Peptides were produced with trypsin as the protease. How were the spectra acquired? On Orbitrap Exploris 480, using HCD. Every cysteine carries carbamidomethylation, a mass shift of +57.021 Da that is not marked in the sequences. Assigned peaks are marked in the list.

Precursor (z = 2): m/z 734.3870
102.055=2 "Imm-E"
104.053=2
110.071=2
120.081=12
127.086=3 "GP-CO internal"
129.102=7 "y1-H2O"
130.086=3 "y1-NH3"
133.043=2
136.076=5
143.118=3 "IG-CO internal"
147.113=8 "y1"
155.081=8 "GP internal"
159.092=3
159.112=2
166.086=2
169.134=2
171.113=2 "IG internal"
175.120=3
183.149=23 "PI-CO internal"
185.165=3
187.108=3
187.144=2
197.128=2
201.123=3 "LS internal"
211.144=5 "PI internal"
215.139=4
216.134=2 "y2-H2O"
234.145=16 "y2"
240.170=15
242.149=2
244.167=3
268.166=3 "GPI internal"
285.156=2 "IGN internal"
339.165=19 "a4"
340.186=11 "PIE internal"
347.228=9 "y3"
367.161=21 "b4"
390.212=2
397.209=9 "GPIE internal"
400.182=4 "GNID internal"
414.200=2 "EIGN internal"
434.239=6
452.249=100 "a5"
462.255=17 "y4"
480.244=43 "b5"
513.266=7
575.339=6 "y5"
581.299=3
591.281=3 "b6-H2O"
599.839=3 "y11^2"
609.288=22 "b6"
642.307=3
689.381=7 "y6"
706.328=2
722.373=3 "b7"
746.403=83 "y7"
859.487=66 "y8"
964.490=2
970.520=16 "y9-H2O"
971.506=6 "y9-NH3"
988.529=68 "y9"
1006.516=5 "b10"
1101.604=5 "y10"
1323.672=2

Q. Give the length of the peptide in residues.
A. 14 amino acid residues.

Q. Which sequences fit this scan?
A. [-17.0265]-QTGPIEIGNIDLSK - secure, 99%